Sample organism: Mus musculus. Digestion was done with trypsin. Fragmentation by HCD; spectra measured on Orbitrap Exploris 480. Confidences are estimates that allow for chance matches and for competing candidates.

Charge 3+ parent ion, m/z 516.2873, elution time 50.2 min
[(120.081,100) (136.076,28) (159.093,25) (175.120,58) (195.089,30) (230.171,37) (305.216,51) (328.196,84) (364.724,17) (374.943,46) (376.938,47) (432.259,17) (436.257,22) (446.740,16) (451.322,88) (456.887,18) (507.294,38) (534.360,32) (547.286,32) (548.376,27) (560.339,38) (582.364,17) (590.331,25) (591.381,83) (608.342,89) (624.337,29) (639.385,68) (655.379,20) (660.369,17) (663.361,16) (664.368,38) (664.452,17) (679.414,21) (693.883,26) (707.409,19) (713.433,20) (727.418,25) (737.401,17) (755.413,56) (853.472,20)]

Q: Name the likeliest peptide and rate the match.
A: [TMTpro]-MATFHGM[Oxidation]K[TMTpro]
Estimated confidence: firm, 98%

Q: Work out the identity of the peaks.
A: 120.081 is F immonium | 608.342 is b3 | 451.322 is y1 | 328.196 is y3 2+ | 591.381 is y3-CH4SO | 755.413 is b4 | 305.216 is intact tag | 507.294 is b2 | 534.360 is y2-CH4SO | 590.331 is b3-H2O | 727.418 is a4 | 436.257 is b1 | 655.379 is y3 | 737.401 is b4-H2O | 446.740 is b5 2+

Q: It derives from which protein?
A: Choline kinase alpha (Chka, O54804), residues 228 to 235.

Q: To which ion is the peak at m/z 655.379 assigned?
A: The signal at m/z 655.379 corresponds to y3, namely the last 3 residues (GMK), charge 1+.

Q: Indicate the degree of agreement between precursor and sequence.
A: A theoretical m/z of 516.2837 puts the error at +7.0 ppm.